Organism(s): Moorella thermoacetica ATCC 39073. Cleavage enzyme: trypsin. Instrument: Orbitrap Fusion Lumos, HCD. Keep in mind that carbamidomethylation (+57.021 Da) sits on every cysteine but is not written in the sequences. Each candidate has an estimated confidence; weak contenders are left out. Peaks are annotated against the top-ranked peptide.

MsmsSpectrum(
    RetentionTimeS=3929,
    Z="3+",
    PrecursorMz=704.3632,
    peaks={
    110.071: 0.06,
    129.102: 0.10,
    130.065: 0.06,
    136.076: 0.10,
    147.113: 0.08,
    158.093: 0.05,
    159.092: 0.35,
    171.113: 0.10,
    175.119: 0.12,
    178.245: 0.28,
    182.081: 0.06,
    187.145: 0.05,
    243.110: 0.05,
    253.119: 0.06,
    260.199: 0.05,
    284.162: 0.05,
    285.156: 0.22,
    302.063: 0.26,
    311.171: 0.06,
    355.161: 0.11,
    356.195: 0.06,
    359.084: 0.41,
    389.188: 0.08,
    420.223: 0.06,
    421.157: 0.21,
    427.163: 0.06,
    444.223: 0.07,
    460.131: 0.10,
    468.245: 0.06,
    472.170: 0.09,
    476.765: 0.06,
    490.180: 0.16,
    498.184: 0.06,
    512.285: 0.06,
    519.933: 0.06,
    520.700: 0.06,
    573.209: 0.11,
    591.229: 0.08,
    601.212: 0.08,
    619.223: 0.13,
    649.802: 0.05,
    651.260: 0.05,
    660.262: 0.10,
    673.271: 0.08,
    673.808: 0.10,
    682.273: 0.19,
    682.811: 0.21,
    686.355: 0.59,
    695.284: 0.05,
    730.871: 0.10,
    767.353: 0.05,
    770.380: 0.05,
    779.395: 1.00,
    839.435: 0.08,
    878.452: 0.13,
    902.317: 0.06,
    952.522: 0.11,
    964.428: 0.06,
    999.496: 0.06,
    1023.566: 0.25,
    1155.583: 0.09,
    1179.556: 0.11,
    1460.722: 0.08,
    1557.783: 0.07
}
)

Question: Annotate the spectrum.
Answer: y1 +K at 147.113; y2 +L at 260.199; y8 at 964.428; y10 +SK at 1179.556; y13 +PAI at 1460.722; y13++ at 730.871; y14 +P at 1557.783; y14++ at 779.395; y16++ +PT at 878.452; y19++ +GNA at 999.496; b2 +IG at 171.113; b3 +N at 285.156; b4 +A at 356.195; y1-H2O at 129.102; y14-H2O++ at 770.380; GNA internal at 243.110

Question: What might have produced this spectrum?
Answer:
1. IGNAPTPPAISKDEAEEMLK: secure, 99%